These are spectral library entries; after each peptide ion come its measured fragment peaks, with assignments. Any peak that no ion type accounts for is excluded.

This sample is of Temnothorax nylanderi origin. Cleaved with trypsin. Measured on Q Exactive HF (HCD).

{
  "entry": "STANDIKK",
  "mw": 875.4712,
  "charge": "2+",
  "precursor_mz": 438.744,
  "mz": [129.10,130.09,147.11,161.09,171.08,189.09,242.11,257.20,275.21,301.11,343.16,344.70,388.29,395.23,402.16,414.20,429.74,489.20,503.32,600.34,617.36,670.39,671.38,688.40,789.45],
  "rel_int": [67,17,40,82,44,54,16,7,32,45,4,9,19,21,5,12,5,5,14,11,45,4,6,100,10],
  "ion": ["y(1)-H2O","y(1)-NH3","y(1)","a(2)","b(2)-H2O","b(2)","b(3)-H2O","y(2)-H2O","y(2)","internal-AND","internal-NDI","y(6)^2+","y(3)","y(7)^2+","internal-TAND","internal-ANDI","parent-H2O^2+","b(5)","y(4)","y(5)-NH3","y(5)","y(6)-H2O","y(6)-NH3","y(6)","y(7)"]
}
Confidence in the match: 99%